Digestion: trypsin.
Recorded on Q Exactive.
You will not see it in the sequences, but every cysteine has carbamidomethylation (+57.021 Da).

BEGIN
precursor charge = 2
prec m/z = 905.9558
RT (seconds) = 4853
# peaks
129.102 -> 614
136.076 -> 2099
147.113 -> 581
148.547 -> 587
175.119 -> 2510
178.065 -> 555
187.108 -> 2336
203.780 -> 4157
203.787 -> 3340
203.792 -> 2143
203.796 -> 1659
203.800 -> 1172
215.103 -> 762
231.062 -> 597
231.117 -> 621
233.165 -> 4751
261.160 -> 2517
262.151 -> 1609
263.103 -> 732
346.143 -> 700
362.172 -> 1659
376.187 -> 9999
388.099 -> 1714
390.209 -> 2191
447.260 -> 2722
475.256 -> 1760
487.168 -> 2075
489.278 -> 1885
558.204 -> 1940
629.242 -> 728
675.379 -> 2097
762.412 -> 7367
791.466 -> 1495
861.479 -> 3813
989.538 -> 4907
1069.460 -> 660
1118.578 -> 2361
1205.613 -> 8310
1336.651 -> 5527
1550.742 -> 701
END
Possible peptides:
1) LFDVMSEQVSSVVQSR	confident
Elemental formula: C77H127N21O27S; Precursor error: +2.2 ppm; Matched intensity: 73%; Observed mass: 1809.897 Da; Order taken from the database: L1-F2, S11-V12
Ion assignments:
175.119 y1+
262.151 y2+
390.209 y3+
489.278 y4+
675.379 y6+
762.412 y7+
861.479 y8+
989.538 y9+
1118.578 y10+
1205.613 y11+
1336.651 y12+
1550.742 y14+
261.160 b2+
376.187 b3+
475.256 b4+
233.165 a2+
447.260 a4+
187.108 internal-VS
215.103 internal-DV
231.117 internal-VM
263.103 internal-FD
346.143 internal-DVM
362.172 internal-FDV